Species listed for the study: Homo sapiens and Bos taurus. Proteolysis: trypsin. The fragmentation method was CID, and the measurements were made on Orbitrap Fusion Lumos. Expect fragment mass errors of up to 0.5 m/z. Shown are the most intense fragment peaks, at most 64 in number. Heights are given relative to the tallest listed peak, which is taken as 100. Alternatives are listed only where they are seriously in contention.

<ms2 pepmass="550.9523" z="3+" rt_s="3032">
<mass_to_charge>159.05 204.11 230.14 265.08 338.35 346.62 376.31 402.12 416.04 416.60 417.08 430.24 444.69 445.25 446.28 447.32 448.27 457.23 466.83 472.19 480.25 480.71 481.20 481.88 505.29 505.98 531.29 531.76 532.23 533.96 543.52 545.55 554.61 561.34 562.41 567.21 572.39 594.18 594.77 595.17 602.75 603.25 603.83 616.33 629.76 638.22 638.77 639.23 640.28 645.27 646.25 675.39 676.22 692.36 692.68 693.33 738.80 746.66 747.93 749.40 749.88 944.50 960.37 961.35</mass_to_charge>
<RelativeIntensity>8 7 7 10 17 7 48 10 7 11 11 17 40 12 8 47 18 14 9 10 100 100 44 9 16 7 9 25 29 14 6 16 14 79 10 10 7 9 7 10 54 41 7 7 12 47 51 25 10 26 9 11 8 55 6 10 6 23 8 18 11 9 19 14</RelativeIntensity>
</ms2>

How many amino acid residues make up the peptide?
It contains 10 residues.

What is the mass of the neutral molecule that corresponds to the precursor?
Computed: 1649.835 Da. Method: (m/z − 1.00728) × 3.

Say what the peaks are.
  376.31 y1
  447.32 y2
  561.34 y3
  692.36 y4
  346.62 y4²⁺
  645.27 b3
  416.04 b4²⁺
  444.69 b5²⁺
  480.71 b6²⁺
  602.75 b8²⁺
  638.77 b9²⁺
  430.24 y2-NH3
  675.39 y4-NH3
  159.05 Imm-W
  448.27 y2 iso1
  562.41 y3 iso1
  646.25 b3 iso1

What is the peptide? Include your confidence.
[TMT6plex]-YHDWGAMNAK[TMT6plex]
ID confidence: 99%
Alternatives: none close

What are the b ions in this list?
b3, b4, b5, b6, b8 and b9.

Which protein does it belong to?
Gamma-crystallin D (CRYGD, P08209, Bos taurus), residues 154 to 163.

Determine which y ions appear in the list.
y1, y2, y3 and y4.

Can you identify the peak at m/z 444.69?
m/z 444.69 corresponds to b5²⁺, i.e. the first 5 residues (YHDWG), charge 2+.